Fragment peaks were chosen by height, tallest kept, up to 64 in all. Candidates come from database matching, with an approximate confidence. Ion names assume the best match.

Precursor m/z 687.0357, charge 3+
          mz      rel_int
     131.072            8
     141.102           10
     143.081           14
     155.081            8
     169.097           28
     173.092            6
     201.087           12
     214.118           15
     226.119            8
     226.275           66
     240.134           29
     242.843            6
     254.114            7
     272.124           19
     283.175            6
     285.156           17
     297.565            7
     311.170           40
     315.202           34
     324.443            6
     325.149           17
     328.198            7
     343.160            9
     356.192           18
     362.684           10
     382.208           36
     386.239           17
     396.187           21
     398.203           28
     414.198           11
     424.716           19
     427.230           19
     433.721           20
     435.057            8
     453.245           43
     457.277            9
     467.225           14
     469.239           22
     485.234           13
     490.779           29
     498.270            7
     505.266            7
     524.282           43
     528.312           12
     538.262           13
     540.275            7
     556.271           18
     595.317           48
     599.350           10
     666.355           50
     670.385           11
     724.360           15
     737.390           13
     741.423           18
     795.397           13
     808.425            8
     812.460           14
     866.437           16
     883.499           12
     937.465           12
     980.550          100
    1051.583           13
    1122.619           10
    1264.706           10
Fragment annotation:
* 315.202 = y3
* 386.239 = y4
* 457.277 = y5
* 528.312 = y6
* 599.350 = y7
* 670.385 = y8
* 741.423 = y9
* 812.460 = y10
* 883.499 = y11
* 980.550 = y12
* 490.779 = y12(2+)
* 1051.583 = y13
* 1122.619 = y14
* 1264.706 = y16
* 201.087 = b2
* 272.124 = b3
* 343.160 = b4
* 414.198 = b5
* 485.234 = b6
* 556.271 = b7
* 724.360 = b9
* 795.397 = b10
* 866.437 = b11
* 937.465 = b12
* 254.114 = b3-H2O
* 325.149 = b4-H2O
* 396.187 = b5-H2O
* 467.225 = b6-H2O
* 538.262 = b7-H2O
* 173.092 = a2
* 141.102 = internal AP-CO
* 143.081 = internal AA
* 169.097 = internal AP
* 214.118 = internal AAA
* 240.134 = internal AAP
* 285.156 = internal AAAA
* 311.170 = internal AAAP
* 382.208 = internal PAAAA
* 453.245 = internal PAAAAA
Leading candidate: EAAAAAAPAAAAAAPAAAAAAAAPAK
Confidence: 99%
Modifications: none
Calculated mass: 2058.0858 Da
Share of listed intensity explained: 63%
Backbone bonds with an ion: 21 of 25
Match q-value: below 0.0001
Precursor neutral mass: 2058.085 Da
Stretches of unproven order: E1-A2, P8-A9, P24-K26

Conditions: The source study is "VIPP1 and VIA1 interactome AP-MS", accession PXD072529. The study covers Synechocystis sp. PCC 6803 and Chlamydomonas reinhardtii. Recorded for this sample: extract: co-immunoprecipitation eluate, in-gel trypsin digest. The digest was prepared with trypsin. The fragments were produced by HCD.